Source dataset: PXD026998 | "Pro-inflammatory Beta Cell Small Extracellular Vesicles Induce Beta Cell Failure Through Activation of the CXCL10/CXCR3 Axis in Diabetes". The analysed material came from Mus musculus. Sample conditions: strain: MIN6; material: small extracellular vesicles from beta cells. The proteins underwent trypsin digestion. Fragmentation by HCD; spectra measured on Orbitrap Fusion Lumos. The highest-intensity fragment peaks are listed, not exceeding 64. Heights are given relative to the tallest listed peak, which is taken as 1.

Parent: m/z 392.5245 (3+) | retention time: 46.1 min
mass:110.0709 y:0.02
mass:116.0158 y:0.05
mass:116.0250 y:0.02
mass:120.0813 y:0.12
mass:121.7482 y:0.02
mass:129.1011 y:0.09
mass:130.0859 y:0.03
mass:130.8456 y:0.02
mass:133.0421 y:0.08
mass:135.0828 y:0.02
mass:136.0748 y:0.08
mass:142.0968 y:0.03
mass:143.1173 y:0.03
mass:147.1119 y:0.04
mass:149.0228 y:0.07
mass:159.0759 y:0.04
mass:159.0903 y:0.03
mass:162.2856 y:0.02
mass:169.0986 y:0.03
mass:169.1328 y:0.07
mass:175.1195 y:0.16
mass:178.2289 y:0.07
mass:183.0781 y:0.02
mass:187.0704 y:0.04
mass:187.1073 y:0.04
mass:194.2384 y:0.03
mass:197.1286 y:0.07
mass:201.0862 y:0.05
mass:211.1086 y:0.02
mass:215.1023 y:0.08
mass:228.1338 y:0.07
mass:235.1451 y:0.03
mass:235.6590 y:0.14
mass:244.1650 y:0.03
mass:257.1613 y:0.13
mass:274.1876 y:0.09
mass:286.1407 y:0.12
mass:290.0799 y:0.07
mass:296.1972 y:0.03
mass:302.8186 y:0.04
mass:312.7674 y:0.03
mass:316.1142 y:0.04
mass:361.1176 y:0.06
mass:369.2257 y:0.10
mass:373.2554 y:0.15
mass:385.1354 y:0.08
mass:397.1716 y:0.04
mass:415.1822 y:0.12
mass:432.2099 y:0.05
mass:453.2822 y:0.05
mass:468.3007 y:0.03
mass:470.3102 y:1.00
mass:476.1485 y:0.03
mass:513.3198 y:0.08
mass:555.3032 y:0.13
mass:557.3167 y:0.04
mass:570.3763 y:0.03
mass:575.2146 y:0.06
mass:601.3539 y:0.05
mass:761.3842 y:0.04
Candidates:
* VDAEC(cam)MPVVR: high, 99%
Modifications: carbamidomethylation on C5 | Share of listed intensity explained: 65% | Cleavages seen: 8 of 9 | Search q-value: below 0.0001 | Measured neutral mass: 1174.552 Da
Fragment assignments: 133.04 is imm(C(cam)); 159.08 is int(DA-CO); 169.13 is int(PV-CO); 175.12 is y1; 183.08 is int(AE-H2O); 187.07 is int(DA); 187.11 is a2; 197.13 is int(PV); 201.09 is int(AE); 215.10 is b2; 235.66 is y4^2; 257.16 is y2-NH3; 274.19 is y2; 286.14 is b3; 290.08 is int(EC(cam)); 296.20 is int(PVV); 316.11 is int(DAE); 361.12 is int(AEC(cam)); 373.26 is y3; 397.17 is b4-H2O; 415.18 is b4; 453.28 is y4-NH3; 470.31 is y4; 476.15 is int(DAEC(cam)); 575.21 is b5; 601.35 is y5; 761.38 is y6